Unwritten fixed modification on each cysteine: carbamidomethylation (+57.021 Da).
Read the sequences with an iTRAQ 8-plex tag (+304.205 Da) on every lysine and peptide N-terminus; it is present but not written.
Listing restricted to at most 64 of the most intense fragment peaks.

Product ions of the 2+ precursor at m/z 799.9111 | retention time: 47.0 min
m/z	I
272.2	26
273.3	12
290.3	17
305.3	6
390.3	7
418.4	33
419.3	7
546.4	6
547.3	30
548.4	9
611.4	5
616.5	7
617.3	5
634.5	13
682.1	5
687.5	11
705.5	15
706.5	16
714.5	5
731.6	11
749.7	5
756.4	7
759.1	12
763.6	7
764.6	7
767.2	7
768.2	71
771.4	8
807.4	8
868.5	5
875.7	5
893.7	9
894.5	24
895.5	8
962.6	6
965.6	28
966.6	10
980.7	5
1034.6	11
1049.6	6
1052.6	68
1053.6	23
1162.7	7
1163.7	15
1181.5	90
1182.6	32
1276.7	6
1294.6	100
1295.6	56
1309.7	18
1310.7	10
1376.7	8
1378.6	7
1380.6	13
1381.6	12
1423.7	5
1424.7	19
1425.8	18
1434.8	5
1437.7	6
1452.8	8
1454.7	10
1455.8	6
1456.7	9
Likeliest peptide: LESASTSSLEDR, confident
Modified residues: only the fixed ones | Chemical formula: C58[13C]7H111N18[15N]O27 | Monoisotopic mass: 1597.8102 Da | Error: -1.6 ppm | Intensity explained: 58% | Cleavages seen: 9 of 11 | Precursor neutral mass: 1597.808 Da | Order taken from the database: S8-E10
Assignments: {"272.2": "y2-H2O", "290.3": "y2", "390.3": "a1", "418.4": "b1", "547.3": "b2", "548.4": "b2 isotope", "616.5": "b3-H2O", "634.5": "b3", "687.5": "b4-H2O", "705.5": "b4", "706.5": "y6", "764.6": "a5", "807.4": "y7", "875.7": "b6-H2O", "893.7": "b6", "894.5": "y8", "895.5": "y8 isotope", "962.6": "b7-H2O", "965.6": "y9", "966.6": "y9 isotope", "980.7": "b7", "1034.6": "y10-H2O", "1049.6": "b8-H2O", "1052.6": "y10", "1053.6": "y10 isotope", "1162.7": "b9-H2O", "1163.7": "y11-H2O or b9-NH3", "1181.5": "y11", "1182.6": "y11 isotope", "1309.7": "b10", "1310.7": "b10 isotope", "1424.7": "b11", "1425.8": "b11 isotope"}

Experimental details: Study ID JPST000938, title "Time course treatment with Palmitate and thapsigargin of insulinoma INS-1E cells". The specimen is from Rattus rattus. Sample details: material: INS-1E insulinoma cells; strain: INS-1E. Proteins were cut into peptides with trypsin. For these measurements the instrument was LTQ Orbitrap Velos and fragmentation was done by CID. Low-resolution MS/MS; allow 0.5 m/z on fragment masses.